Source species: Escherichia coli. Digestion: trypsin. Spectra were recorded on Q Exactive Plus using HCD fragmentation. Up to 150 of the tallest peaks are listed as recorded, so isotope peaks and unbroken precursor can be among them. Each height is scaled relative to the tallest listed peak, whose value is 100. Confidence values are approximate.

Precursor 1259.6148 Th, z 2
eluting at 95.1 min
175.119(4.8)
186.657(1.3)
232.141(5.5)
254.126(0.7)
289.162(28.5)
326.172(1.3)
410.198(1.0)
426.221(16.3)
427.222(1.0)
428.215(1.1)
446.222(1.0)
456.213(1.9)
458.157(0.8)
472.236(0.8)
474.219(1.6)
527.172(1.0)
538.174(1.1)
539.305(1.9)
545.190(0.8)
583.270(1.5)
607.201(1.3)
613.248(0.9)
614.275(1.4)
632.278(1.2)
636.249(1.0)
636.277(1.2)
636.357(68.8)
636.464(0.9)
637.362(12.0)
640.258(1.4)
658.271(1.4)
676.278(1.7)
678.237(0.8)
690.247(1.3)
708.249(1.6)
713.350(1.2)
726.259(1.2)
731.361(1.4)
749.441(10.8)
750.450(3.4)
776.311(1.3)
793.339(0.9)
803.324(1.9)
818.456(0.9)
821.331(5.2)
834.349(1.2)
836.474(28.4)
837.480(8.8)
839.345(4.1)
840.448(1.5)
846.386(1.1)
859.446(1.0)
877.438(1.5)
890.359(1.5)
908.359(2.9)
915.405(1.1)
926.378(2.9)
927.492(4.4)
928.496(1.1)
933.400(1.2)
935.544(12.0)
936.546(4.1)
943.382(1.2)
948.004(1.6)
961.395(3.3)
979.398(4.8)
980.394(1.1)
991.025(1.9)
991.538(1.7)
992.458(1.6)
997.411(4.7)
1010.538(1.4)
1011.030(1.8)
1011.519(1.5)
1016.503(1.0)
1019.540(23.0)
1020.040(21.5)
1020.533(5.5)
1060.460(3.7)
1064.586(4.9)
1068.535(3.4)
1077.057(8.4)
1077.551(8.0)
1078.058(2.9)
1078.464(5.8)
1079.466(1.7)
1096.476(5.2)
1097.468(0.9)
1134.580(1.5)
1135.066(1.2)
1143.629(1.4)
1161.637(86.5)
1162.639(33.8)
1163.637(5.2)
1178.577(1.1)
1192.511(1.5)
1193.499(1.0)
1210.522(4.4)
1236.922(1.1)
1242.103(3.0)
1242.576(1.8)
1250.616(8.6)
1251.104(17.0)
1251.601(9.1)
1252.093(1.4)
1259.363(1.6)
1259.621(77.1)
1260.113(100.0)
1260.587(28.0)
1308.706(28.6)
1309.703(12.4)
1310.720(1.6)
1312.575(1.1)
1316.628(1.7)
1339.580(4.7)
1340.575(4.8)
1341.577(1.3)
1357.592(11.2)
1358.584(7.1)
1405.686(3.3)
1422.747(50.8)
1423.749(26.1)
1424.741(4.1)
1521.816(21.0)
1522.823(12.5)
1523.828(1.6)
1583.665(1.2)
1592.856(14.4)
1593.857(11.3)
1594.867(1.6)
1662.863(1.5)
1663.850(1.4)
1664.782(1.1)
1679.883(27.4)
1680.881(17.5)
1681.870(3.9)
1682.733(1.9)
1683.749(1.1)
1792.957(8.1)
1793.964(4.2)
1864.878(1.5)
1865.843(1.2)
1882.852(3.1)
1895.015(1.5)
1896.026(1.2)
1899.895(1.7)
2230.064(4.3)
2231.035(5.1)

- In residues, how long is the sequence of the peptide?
  The peptide has 24 residues.

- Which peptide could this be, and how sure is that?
  YSDN(deam)GSTLSAVNFPEVSLPLHGGR (very strong)

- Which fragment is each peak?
  y_1 = 175.119; y_2 = 232.141; y_3 = 289.162; internal-PEV = 326.172; y_4 = 426.221; y_4 iso1 = 427.222; b_5 = 538.174; y_5 = 539.305; b_6-H2O = 607.201; y_6 = 636.357; y_6 iso1 = 637.362; b_7-H2O = 708.249; b_7 = 726.259; y_7 = 749.441; y_7 iso1 = 750.450; y_8-H2O = 818.456; b_8-H2O = 821.331; y_8 = 836.474; y_8 iso1 = 837.480; b_8 = 839.345; y_16^2 = 840.448; b_9-H2O = 908.359; b_9 = 926.378; y_9 = 935.544; y_9 iso1 = 936.546; b_10-H2O = 979.398; b_10-H2O iso1 = 980.394; y_19^2 = 991.025; b_10 = 997.411; y_20-H2O^2 = 1010.538; y_20^2 = 1019.540; y_20^2 iso1 = 1020.040; y_20^2 iso2 = 1020.533; y_10 = 1064.586; y_21-NH3^2 = 1068.535; y_21^2 = 1077.057; y_21^2 iso1 = 1077.551; y_21^2 iso2 = 1078.058; b_11-H2O = 1078.464; b_11-H2O iso1 = 1079.466; b_11 = 1096.476; y_11-H2O = 1143.629; y_11 = 1161.637; y_11 iso1 = 1162.639; y_11 iso2 = 1163.637; b_12-H2O = 1192.511; b_12-NH3 = 1193.499; b_12 = 1210.522; precursor-H2O^2 = 1250.616; precursor-NH3^2 = 1251.104; precursor-NH3^2 iso1 = 1251.601; precursor-NH3^2 iso2 = 1252.093; precursor^2 = 1259.621; precursor^2 iso1 = 1260.113; y_12 = 1308.706; y_12 iso1 = 1309.703; b_13-H2O = 1339.580; b_13-NH3 = 1340.575; b_13-NH3 iso1 = 1341.577; b_13 = 1357.592; b_13 iso1 = 1358.584; y_13 = 1422.747; y_13 iso1 = 1423.749; y_13 iso2 = 1424.741; y_14 = 1521.816; y_14 iso1 = 1522.823; y_14 iso2 = 1523.828; y_15 = 1592.856; y_15 iso1 = 1593.857; y_15 iso2 = 1594.867; y_16-NH3 = 1662.863; y_16 = 1679.883; y_16 iso1 = 1680.881; y_16 iso2 = 1681.870; y_17 = 1792.957; y_17 iso1 = 1793.964; b_18-NH3 = 1865.843; b_21 = 2230.064

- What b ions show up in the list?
  b5, b7, b8, b9, b10, b11, b12, b13 and b21.

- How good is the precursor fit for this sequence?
  Compared with the calculated m/z (1259.6141), the error amounts to +0.6 ppm.

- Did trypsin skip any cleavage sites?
  Count: 0.

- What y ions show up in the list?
  y1, y2, y3, y4, y5, y6, y7, y8, y9, y10, y11, y12, y13, y14, y15, y16, y17, y19, y20 and y21.